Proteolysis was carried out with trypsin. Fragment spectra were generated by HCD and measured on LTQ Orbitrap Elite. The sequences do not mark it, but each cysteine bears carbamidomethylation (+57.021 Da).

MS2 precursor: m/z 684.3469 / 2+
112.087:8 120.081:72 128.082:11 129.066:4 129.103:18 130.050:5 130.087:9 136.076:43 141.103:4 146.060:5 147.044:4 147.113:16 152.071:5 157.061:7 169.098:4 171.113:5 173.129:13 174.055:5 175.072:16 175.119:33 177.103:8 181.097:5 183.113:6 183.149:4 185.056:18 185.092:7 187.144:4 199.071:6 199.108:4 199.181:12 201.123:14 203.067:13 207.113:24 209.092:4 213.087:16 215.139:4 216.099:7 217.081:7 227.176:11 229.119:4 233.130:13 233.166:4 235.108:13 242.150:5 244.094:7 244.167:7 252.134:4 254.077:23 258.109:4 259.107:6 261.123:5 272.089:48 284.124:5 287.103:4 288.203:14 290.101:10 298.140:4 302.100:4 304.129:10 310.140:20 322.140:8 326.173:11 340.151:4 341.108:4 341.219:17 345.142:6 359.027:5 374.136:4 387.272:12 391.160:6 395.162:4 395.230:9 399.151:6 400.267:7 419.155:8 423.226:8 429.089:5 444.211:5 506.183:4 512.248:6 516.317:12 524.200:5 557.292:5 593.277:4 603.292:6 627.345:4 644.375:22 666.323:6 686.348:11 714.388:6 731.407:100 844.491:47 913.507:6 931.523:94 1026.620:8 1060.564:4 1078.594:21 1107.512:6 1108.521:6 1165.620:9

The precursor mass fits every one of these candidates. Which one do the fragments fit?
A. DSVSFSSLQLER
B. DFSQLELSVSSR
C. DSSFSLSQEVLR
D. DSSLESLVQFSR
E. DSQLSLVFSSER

Candidate C. Ion matches (b and y): 3 for A, 1 for B, 13 for C, 5 for D and 4 for E.

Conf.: 99%
Interpreted peaks: 175.119 [y1], 288.203 [y2], 387.272 [y3], 516.317 [y4], 644.375 [y5], 731.407 [y6], 844.491 [y7], 931.523 [y8], 1078.594 [y9], 1165.620 [y10], 203.067 [b2], 290.101 [b3], 524.200 [b5], 627.345 [y5-17], 913.507 [y8-18], 185.056 [b2-18], 272.089 [b3-18], 419.155 [b4-18], 175.072 [a2], 173.129 [int(SL-28)], 183.113 [int(SL-18)], 201.123 [int(SL)], 207.113 [int(SF-28)], 216.099 [int(SQ)], 229.119 [int(EV)], 235.108 [int(SF)], 258.109 [int(QE)], 304.129 [int(SSF-18)], 322.140 [int(SSF)], 345.142 [int(SQE)], 444.211 [int(SQEV)], 112.087 [immonium R-17], 120.081 [immonium F]